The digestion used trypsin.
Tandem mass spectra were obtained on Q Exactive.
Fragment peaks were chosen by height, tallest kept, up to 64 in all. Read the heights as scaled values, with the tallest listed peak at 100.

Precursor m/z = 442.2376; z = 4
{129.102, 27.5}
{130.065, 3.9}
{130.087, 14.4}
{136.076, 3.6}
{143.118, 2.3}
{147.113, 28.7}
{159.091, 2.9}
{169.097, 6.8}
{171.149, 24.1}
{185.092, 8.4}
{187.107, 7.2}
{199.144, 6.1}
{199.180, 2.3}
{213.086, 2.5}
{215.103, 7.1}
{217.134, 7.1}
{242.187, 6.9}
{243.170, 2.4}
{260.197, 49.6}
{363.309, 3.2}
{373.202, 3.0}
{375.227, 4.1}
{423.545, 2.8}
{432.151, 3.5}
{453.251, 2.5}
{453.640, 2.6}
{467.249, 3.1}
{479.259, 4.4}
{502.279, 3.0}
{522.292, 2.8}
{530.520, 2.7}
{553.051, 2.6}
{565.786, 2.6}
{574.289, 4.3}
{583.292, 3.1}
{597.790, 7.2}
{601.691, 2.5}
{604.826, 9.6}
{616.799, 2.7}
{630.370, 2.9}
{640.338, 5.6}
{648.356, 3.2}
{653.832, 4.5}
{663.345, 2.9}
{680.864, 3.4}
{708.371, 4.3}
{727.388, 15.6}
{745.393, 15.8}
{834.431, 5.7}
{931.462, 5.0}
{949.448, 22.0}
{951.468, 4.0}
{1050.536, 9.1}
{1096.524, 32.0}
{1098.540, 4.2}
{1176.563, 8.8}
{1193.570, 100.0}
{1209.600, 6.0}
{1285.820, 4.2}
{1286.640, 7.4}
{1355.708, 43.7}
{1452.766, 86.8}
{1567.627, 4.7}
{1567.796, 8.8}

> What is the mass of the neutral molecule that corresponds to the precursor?
Take the m/z, subtract 1.00728, multiply what remains by 4, and you get 1764.921 Da.

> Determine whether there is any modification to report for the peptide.
No, nothing to report.

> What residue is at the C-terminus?
It is lysine (K).

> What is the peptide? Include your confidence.
1. VVDPFTRKDWFDIK, confident

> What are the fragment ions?
129.102 y1-H2O+, 130.087 y1-NH3+, 147.113 y1+, 159.091 imm W, 171.149 a2+, 185.092 int DP-CO, 187.107 int VD-CO, 199.144 b2+, 213.086 int DP, 215.103 int VD, 242.187 y2-H2O+, 243.170 y2-NH3+, 260.197 y2+, 375.227 y3+, 467.249 y7-H2O++, 502.279 int PFTR, 522.292 y4+, 604.826 y9++, 630.370 int PFTRK, 708.371 y5+, 1355.708 y10+, 1452.766 y11+, 1567.796 y12+

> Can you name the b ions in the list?
b2.